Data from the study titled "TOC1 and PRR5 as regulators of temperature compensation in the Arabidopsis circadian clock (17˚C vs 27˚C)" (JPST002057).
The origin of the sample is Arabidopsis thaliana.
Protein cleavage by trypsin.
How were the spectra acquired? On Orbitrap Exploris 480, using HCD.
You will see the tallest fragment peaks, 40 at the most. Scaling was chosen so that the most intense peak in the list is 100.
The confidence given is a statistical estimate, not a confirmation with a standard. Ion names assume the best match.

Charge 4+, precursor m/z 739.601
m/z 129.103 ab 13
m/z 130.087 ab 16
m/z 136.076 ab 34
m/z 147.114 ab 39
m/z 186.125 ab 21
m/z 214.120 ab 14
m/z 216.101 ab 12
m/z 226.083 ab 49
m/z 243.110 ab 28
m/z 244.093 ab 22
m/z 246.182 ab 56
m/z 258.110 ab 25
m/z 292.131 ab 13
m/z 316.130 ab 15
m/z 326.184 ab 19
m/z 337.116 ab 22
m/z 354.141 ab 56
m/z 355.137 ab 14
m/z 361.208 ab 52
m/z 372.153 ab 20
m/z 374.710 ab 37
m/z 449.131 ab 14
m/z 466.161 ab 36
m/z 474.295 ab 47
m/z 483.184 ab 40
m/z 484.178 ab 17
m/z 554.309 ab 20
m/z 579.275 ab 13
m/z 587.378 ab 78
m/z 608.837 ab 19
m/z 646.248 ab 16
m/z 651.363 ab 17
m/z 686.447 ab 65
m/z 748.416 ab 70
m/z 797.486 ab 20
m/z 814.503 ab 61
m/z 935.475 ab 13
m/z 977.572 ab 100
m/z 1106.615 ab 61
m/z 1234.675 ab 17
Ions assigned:
m/z 554.31: y5
m/z 651.36: y6
m/z 326.18: y6 2+
m/z 748.42: y7
m/z 374.71: y7 2+
m/z 214.12: b2
m/z 186.13: a2
m/z 136.08: immonium Y
Possible identities: {"NVAASQDDNIVLMNQYNTSEPPPNAPR": "possible, 60%", "other": "possible, 40%"}
Observed mass: 2954.375 Da